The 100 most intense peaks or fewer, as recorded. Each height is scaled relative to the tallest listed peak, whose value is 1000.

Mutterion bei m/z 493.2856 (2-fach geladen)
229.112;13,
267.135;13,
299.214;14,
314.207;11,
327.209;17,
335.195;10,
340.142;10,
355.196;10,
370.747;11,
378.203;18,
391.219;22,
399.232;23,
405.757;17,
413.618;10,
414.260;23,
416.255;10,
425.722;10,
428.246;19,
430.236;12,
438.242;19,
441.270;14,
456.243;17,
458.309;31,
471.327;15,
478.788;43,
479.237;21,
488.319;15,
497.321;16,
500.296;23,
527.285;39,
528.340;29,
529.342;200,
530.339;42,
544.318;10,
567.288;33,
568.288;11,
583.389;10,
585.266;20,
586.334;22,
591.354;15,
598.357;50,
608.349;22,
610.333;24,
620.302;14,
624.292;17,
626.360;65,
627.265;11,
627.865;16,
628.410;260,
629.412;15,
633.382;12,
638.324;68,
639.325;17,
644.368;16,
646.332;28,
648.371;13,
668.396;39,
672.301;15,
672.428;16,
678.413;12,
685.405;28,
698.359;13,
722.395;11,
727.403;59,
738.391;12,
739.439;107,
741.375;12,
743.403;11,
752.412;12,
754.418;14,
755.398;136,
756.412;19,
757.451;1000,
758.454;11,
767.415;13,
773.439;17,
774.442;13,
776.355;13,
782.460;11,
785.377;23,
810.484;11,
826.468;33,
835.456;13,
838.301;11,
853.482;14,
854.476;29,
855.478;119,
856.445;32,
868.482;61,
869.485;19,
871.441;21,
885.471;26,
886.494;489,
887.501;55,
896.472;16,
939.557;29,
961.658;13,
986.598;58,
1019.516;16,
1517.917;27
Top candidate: VEEVARAVL
Confidence in the match: confident, 99%
Close rivals: none found
Modifications: none
Chemical formula: C43H76N12O14
Theoretical neutral mass: 984.5604 Da
Explained intensity: 60%
Bonds covered: 6 of 8
Protein's organism: Homo sapiens
Observed mass: 984.557 Da
Order taken from the database: R6-A7, V8-L9
Assigned peaks: 458.309 [y4], 529.342 [y5], 628.410 [y6], 757.451 [y7], 886.494 [y8], 755.398 [b7], 378.203 [b7++], 739.439 [y7-H2O], 868.482 [y8-H2O], 727.403 [a7], 229.112 [int(EV)], 327.209 [int(VAR)], 530.339 [y5 13C], 629.412 [y6 13C], 756.412 [b7 13C], 758.454 [y7 13C], 869.485 [y8-H2O 13C], 887.501 [y8 13C]

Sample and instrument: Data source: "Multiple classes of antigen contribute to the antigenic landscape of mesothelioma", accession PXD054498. Material from Homo sapiens was analysed. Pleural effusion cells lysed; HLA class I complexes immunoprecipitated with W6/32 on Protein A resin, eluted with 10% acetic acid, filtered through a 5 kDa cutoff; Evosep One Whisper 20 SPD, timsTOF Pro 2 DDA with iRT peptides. Enzyme field: none; sample not digested. The spectra were recorded on Bruker Daltonics timsTOF series.